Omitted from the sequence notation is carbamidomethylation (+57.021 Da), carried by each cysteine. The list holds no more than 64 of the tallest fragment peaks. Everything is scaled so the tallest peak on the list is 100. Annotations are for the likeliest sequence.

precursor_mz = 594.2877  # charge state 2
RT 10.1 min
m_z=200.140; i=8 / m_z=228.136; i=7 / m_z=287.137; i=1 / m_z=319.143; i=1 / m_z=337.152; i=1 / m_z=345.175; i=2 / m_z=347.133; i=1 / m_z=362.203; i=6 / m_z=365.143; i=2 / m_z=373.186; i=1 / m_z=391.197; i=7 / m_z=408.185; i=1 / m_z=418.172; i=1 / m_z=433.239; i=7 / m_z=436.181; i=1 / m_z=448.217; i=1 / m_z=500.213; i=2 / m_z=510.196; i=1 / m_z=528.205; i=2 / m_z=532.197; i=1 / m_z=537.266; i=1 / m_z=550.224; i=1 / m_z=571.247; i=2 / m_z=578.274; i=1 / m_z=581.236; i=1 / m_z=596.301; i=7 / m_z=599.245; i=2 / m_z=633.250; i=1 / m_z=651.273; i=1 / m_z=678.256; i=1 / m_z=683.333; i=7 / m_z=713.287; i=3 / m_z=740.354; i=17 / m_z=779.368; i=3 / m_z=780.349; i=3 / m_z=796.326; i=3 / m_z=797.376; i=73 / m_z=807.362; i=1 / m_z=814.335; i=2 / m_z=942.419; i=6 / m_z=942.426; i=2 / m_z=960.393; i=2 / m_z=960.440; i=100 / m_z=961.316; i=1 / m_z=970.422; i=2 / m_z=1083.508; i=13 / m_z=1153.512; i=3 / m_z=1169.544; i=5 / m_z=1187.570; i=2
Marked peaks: 960.440: y9; 797.376: y8; 740.354: y7; 200.140: a2; 228.136: b2; 433.239: y4; 596.301: y5; 391.197: b3; 683.333: y6; 362.203: y3; 779.368: y8-H2O; 780.349: y8-NH3; 345.175: y3-NH3; 1187.570: prec; 942.426: y9-H2O; 365.143: internal-YGGS; 436.181: internal-SYAN; 373.186: b3-H2O; 448.217: b4; 537.266: y10++
Likeliest peptide: NIYGGSYANTK (confidence 0.99)
Bond coverage: 8 of 10
Observed mass: 1186.561 Da

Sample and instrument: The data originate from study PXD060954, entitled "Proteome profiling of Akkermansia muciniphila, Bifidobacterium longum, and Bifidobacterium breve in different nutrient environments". The sample was taken from Akkermansia muciniphila ATCC BAA-835. The study asks how glycans shape growth and protein expression of Akkermansia muciniphila, Bifidobacterium breve and Bifidobacterium longum in monoculture and pairwise co-culture. Cultures were grown anaerobically for 24 h in BHI base medium alone or with glucose + N-acetylglucosamine, mucin or arabinoxylan, with three biological replicates each, and analysed by label-free proteomics. The sample: strain: ATCC BAA-835; treatment: monoculture; medium: BHI base medium; material: cell pellet; time: 24 h. Proteins were digested with trypsin. These spectra were measured on timsTOF Pro.